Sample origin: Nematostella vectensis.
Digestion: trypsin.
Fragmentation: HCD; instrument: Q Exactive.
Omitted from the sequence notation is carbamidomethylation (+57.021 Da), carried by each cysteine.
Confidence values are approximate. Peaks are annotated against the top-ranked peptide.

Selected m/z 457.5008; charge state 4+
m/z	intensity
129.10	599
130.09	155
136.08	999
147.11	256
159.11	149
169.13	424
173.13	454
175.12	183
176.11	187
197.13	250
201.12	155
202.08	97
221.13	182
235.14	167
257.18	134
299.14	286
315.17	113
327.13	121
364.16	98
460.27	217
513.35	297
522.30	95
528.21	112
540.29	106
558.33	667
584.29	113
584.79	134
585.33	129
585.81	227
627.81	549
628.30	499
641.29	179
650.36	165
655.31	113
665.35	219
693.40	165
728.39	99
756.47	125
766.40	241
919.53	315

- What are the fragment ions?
  129.10 y1-H2O, 130.09 y1-NH3, 136.08 imm(Y), 147.11 y1, 169.13 int. PV-CO, 197.13 int. PV, 202.08 int. SN, 257.18 y4^2, 299.14 a2, 315.17 int. SNL, 327.13 b2, 460.27 y7^2, 513.35 y4, 528.21 b4, 558.33 y9^2, 585.33 y10-NH3^2, 641.29 b5, 756.47 y6, 919.53 y7

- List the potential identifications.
  YYSNLAPVYKDLRPK
Est. probability: 99%
Other contenders: none found

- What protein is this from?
  Failed axon connections homolog (NEMVEDRAFT_v1g98829, A7RZI7), residues 118 to 132.

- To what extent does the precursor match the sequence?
  Since the calculated m/z is 457.5004, the error works out to +0.8 ppm.

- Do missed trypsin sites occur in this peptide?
  Yes; the enzyme missed 1, after K10.